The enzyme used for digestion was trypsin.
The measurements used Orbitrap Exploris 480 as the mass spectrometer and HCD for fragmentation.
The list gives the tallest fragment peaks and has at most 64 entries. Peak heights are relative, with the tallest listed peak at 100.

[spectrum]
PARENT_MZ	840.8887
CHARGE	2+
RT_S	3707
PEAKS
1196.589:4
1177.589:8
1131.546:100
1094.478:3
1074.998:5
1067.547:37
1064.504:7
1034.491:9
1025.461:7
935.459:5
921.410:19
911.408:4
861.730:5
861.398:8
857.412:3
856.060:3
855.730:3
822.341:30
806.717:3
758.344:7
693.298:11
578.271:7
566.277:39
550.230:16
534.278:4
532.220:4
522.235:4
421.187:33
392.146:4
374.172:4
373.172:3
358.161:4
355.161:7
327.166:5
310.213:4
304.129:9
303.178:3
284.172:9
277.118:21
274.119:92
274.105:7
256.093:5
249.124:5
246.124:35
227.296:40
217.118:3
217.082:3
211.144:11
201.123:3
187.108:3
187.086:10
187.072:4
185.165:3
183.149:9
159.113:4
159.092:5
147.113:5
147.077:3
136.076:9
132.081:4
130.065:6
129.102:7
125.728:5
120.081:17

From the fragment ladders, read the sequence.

Neutral precursor mass: 1679.763 Da, from m/z 840.8887 at charge 2+.

y ions, from the C-terminus, starting at water plus a proton (19.018):
y1 147.077: +128.059 = Q
y2 303.178: +156.101 = R
y4 578.271: +275.093 = perhaps M(+15.99) + Q (order unknown)
y5 693.298: +115.027 = D
y6 822.341: +129.043 = E
y7 921.410: +99.069 = V
y8 1034.491: +113.081 = L/I
y9 1131.546: +97.055 = P
Taking the last y ion from MH+ leaves 549.22 = a stretch that the mass alone does not identify

Starting from a proton (1.007), the b series reads from the N-terminus:
b2 274.119: +273.112 = perhaps S + W (order unknown)
b3 421.187: +147.068 = F
b4 550.230: +129.043 = E

Partial sequence: [gap 273.112]FEPLVED[gap 275.093]RQ. Read L as L or I.

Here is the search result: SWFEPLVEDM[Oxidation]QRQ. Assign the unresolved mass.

273.112: SW, 273.111 by calculation
275.093: M[Oxidation]Q, 275.094 by calculation
The peptide's calculated mass is 1679.761 Da.

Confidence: very strong, 99%
Marked peaks:
147.077 → y1+ +Q
303.178 → y2+ +R
578.271 → y4+ +M[Oxidation]Q
693.298 → y5+ +D
822.341 → y6+ +E
921.410 → y7+ +V
1034.491 → y8+ +L
1131.546 → y9+ +P
566.277 → y9++
274.119 → b2+ +SW
421.187 → b3+ +F
550.230 → b4+ +E
758.344 → y6-CH4SO+
857.412 → y7-CH4SO+
1067.547 → y9-CH4SO+
534.278 → y9-CH4SO++
1196.589 → y10-CH4SO+
532.220 → b4-H2O+
246.124 → a2+
522.235 → a4+
183.149 → internal PL-CO
211.144 → internal PL
249.124 → internal FE-CO
277.118 → internal FE
310.213 → internal PLV
374.172 → internal FEP
120.081 → imm F
159.092 → imm W